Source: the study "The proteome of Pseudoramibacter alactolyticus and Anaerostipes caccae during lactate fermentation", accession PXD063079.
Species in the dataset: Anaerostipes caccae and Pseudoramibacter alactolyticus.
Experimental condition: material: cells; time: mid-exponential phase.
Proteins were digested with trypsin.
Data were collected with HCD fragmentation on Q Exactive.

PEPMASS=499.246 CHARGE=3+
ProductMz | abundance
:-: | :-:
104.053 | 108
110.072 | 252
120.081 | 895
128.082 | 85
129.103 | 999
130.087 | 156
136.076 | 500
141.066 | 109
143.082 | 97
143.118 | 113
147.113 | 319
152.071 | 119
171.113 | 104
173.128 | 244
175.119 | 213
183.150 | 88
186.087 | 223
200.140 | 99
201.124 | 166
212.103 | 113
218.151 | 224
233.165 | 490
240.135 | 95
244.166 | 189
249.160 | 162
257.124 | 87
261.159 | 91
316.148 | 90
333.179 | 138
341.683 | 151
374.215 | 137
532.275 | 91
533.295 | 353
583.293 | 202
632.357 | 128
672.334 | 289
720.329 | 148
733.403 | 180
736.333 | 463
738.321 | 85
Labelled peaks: y1 +K (147.11), y2 +A (218.15), y3 +D (333.18), y5 +TV (533.30), y6 +V (632.36), y7 +T (733.40), y1-H2O (129.10), y1-NH3 (130.09), y2-H2O (200.14), y2-NH3 (201.12), y3-NH3 (316.15), b2-H2O (240.14), Imm-F (120.08)
Ranked matches: {"EKDNFETVTVDAK": "very high"}
Mods: none | Monoisotopic mass: 1494.7202 Da | Bond coverage: 6 of 12 | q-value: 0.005 | Protein: Large ribosomal subunit protein bL17 (rplQ, B0MGW5) | Position in protein: 55-67 | Measured neutral mass: 1494.716 Da | Order not fixed by the main ion series: E1-E6, T9-V10